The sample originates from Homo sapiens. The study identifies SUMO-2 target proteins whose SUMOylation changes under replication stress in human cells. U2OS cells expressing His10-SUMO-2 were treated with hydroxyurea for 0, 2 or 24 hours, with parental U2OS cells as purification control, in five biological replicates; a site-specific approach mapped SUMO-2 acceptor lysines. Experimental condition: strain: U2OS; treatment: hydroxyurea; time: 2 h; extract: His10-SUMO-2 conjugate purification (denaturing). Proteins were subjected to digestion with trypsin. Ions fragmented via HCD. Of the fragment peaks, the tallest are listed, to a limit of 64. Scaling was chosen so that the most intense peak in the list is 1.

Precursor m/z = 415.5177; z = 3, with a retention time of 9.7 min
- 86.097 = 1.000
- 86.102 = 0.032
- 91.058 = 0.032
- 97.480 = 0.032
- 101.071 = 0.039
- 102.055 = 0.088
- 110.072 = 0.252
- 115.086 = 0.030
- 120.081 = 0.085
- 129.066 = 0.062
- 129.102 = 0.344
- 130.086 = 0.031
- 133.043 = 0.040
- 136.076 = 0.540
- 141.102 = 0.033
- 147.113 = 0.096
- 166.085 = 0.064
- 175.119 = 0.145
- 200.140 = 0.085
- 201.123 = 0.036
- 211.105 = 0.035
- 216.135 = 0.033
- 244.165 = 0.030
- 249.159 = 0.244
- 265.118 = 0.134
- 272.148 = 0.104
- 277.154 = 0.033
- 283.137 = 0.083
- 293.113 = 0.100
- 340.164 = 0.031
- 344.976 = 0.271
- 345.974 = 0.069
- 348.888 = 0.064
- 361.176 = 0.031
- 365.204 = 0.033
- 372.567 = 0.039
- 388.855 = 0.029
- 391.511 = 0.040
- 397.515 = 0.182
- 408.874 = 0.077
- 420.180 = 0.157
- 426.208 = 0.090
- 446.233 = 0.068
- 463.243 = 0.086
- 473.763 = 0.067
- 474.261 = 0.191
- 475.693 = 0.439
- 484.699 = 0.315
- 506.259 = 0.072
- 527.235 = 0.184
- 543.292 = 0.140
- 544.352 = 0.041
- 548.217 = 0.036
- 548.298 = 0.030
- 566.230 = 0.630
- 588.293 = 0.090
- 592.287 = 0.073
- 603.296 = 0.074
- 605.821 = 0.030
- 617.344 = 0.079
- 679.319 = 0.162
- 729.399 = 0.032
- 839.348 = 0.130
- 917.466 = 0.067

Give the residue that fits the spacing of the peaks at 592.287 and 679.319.
The observed gap, 87.032, agrees with the residue mass of serine (S), 87.032.

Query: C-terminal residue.
Lysine, symbol K.

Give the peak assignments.
147.113 = y1 +K; 463.243 = y3 +C[Carbamidomethyl]R; 592.287 = y4 +E; 679.319 = y5 +S; 340.164 = y5^2+; 839.348 = y6 +C[Carbamidomethyl]; 420.180 = y6^2+; 484.699 = y7^2+ +E; 277.154 = b2 +LY; 566.230 = b4 +EC[Carbamidomethyl]; 129.102 = y1-H2O; 130.086 = y1-NH3; 475.693 = y7-H2O^2+; 548.217 = b4-H2O; 249.159 = a2; 265.118 = int(YE-CO); 293.113 = int(YE); 86.097 = Imm-L/I; 102.055 = Imm-E; 133.043 = Imm-C(cam); 136.076 = Imm-Y

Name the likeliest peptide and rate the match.
LYEC[Carbamidomethyl]SEC[Carbamidomethyl]RK (prob. 99%)